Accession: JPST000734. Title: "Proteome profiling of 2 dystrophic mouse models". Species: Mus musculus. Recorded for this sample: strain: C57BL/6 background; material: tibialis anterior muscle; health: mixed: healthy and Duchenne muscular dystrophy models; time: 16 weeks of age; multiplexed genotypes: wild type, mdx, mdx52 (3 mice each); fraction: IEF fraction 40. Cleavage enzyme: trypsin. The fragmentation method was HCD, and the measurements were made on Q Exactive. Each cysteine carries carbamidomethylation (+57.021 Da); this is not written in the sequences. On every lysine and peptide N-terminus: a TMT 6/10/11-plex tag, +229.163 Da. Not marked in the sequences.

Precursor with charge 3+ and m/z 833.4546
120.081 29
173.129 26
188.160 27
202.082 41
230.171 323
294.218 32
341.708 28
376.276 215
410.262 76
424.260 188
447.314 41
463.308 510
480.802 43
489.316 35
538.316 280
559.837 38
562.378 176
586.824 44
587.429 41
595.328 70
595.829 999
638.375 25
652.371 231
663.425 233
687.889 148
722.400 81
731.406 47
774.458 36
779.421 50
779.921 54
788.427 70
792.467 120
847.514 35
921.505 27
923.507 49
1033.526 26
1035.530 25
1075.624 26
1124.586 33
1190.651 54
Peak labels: 376.276 y1+ +K, 463.308 y2+ +S, 562.378 y3+ +V, 663.425 y4+ +T, 792.467 y5+ +E, 923.507 y6+ +M, 1124.586 y8+ +SN, 587.429 b1+ +K, 294.218 b1++, 847.514 b3+ +ME, 424.260 b3++, 480.802 b4++ +I, 1075.624 b5+ +D, 538.316 b5++, 1190.651 b6+ +D, 595.829 b6++, 652.371 b7++ +L, 687.889 b8++ +A, 731.406 b9++ +S, 788.427 b10++ +N, 774.458 y5-H2O+, 586.824 b6-H2O++, 722.400 b9-H2O++, 779.421 b10-H2O++, 779.921 b10-NH3++, 202.082 internal SN, 230.171 intact tag
ID: KMEIDDLASNMETVSK, probability 99%
PTMs: only the fixed ones | Precursor error: +1.7 ppm | Matched intensity: 90% | Neutral mass: 2497.342 Da